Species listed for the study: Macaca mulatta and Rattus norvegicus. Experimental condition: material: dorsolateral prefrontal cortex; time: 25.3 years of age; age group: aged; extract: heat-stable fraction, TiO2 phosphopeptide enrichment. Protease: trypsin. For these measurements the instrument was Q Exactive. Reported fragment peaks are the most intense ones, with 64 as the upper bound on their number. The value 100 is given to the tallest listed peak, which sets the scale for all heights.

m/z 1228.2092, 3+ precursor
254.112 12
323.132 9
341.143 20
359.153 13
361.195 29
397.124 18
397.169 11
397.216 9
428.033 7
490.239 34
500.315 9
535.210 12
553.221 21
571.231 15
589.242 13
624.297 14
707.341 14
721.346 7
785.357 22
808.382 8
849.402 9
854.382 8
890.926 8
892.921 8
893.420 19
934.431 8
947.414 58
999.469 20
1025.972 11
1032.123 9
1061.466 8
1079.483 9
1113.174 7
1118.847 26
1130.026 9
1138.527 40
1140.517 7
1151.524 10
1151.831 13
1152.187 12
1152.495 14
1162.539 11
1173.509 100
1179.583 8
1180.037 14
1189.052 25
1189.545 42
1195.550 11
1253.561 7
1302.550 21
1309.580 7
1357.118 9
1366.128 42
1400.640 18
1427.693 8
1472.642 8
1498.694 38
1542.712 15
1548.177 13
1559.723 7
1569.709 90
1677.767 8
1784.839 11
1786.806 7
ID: ETPSSSPVS(ph)PQETPQHESKPGLEPEPSSADEWR (95%)
Modified residues: phosphorylation on S9 | Bond coverage: 16 of 32 | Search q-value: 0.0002 | Residues the ladder does not order: E1-S6, P7-V8, P10-Q11, P14-Q15, H16-E17, G21-L22, P24-E25, P26-D30, W32-R33
Ion assignments: y2 at 361.195, y3 at 490.239, y8 at 947.414, y10 at 1173.509, y11 at 1302.550, y13 at 1472.642, y14 at 1569.709, y15^2 at 849.402, y16 at 1784.839, y16^2 at 892.921, y18^2 at 1025.972, y20^2 at 1138.527, y21^2 at 1189.052, y22^2 at 1253.561, y24^2 at 1366.128, b6 at 589.242, b8 at 785.357, y20-NH3^2 at 1130.026, y21-H2O^2 at 1180.037, y24-H2O^2 at 1357.118, y25-H3PO4^2 at 1400.640, y27-H3PO4^2 at 1498.694, y31-H3PO4^2 at 1677.767, b4-H2O at 397.169, b6-H2O at 571.231, b9-H3PO4 at 854.382, b11-H3PO4 at 1079.483, b13-H3PO4 at 1309.580, b30-H3PO4^2 at 1548.177, parent-H3PO4^3 at 1195.550, internal QET-H2O at 341.143, internal QET at 359.153, internal PQHESK at 707.341, y21^2 M+1 at 1189.545